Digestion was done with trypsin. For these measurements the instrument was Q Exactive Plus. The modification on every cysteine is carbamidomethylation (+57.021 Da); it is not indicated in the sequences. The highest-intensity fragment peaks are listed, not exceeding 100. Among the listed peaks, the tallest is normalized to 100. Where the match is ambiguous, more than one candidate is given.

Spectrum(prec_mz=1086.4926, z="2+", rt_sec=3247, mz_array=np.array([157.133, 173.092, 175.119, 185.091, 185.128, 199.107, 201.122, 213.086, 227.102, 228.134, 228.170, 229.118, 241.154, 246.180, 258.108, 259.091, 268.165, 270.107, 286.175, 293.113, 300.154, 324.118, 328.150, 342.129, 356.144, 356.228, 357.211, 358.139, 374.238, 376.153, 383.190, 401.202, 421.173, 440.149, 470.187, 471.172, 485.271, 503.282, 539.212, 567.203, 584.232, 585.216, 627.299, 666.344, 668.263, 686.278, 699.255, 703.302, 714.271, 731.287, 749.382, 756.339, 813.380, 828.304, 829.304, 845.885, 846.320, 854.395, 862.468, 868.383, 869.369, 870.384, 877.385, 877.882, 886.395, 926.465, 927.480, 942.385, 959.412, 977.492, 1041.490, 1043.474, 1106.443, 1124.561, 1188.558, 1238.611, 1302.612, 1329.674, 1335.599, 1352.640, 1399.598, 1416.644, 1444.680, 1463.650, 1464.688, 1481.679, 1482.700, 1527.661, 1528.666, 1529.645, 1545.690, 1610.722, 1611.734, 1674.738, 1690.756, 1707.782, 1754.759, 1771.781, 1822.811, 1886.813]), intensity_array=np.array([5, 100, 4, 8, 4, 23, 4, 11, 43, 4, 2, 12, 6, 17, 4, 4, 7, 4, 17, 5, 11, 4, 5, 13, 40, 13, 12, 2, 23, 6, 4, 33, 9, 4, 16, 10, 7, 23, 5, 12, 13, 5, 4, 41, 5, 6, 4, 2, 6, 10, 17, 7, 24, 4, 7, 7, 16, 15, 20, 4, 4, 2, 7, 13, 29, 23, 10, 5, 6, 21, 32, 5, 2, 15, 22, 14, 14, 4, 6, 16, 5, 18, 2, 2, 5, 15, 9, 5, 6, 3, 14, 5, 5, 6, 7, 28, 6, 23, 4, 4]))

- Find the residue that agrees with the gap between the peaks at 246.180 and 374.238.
  The gap equals 128.058 and corresponds to glutamine (Q), which has a residue mass of 128.059.

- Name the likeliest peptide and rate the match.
  TALDPEENNFDLM[Oxidation]YEQVK - near certain

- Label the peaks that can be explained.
  246.18 (y2), 374.24 (y3), 503.28 (y4), 666.34 (y5), 813.38 (y6), 926.47 (y7), 1041.49 (y8), 1188.56 (y9), 1302.61 (y10), 1416.64 (y11), 1545.69 (y12), 1674.74 (y13), 1771.78 (y14), 886.40 (y14^2), 1886.81 (y15), 173.09 (b2), 286.18 (b3), 401.20 (b4), 627.30 (b6), 756.34 (b7), 870.38 (b8), 228.17 (y2-18), 356.23 (y3-18), 357.21 (y3-17), 485.27 (y4-18), 749.38 (y6-64), 862.47 (y7-64), 977.49 (y8-64), 1124.56 (y9-64), 1238.61 (y10-64), 1352.64 (y11-64), 1481.68 (y12-64), 1528.67 (y12-17), 1610.72 (y13-64), 1707.78 (y14-64), 1754.76 (y14-17), 854.40 (y14-64^2), 877.39 (y14-18^2), 877.88 (y14-17^2), 1822.81 (y15-64), 268.17 (b3-18), 383.19 (b4-18), 157.13 (AL-28 internal), 185.09 (DP-28 internal), 185.13 (AL internal), 199.11 (PE-28 internal), 201.12 (LD-28 internal), 213.09 (DP internal), 227.10 (PE internal), 228.13 (QV internal), 229.12 (LD internal), 258.11 (EQ internal), 259.09 (EE internal), 293.11 (YE internal), 300.15 (ALD internal), 324.12 (DPE-18 internal), 342.13 (DPE internal), 356.14 (PEE internal), 376.15 (DLM[Oxidation] internal), 421.17 (YEQ internal), 440.15 (M[Oxidation]YE internal), 470.19 (PEEN internal), 471.17 (DPEE internal), 539.21 (DLM[Oxidation]Y internal), 584.23 (PEENN internal), 1611.73 (y13-64 13C)

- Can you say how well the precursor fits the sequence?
  The calculated value is m/z 1086.4937, and the resulting error is -1.0 ppm.

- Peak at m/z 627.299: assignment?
  The signal at m/z 627.299 is annotated b6: the first 6 residues (TALDPE), charge 1+.

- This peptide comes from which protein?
  Phosphoribulokinase (Prk, B5Y5F0), residues 119 to 136.

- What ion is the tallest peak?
  The ion b2 gives the peak at m/z 173.092; it corresponds to the first 2 residues (TA), charge 1+.